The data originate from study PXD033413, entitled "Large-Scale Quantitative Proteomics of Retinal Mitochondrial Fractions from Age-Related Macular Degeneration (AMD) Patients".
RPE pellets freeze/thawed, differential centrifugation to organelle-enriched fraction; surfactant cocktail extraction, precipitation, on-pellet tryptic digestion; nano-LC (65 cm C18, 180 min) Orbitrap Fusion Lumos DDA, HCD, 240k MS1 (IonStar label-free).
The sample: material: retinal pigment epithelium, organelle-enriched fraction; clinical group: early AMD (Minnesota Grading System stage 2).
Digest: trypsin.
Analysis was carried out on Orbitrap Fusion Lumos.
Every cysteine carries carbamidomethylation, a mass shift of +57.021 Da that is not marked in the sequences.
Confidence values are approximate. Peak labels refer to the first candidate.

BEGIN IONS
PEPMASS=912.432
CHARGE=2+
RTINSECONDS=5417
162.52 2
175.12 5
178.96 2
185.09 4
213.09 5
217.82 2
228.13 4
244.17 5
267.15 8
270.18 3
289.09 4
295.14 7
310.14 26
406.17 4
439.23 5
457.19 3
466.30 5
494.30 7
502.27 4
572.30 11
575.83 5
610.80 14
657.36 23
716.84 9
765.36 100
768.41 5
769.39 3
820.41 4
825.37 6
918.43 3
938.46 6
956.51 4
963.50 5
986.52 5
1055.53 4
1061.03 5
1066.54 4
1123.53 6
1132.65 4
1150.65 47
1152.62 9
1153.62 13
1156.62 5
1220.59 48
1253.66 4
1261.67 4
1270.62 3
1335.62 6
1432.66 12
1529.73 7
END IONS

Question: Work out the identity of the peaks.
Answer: y1 +R 175.12, y3 +YT 439.23, y6 +QEE 825.37, y7 +L 938.46, y9 +GQ 1123.53, y10 +P 1220.59, y10++ 610.80, y11 +D 1335.62, y12 +P 1432.66, y12++ 716.84, y13 +P 1529.73, y13++ 765.36, b2 +FF 295.14, a2 267.15, PD-CO internal 185.09, PD internal 213.09, PPD internal 310.14

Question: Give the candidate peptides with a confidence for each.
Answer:
1. FFPPDPGQLQEEYTR (firm)

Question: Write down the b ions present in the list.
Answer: b2.

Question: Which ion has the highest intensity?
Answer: mz=765.36; ion=y13++; description=the last 13 residues (PPDPGQLQEEYTR), charge 2+

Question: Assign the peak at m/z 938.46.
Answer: m/z 938.46, ion y7, the last 7 residues (LQEEYTR), charge 1+.

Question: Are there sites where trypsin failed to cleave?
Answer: No, none.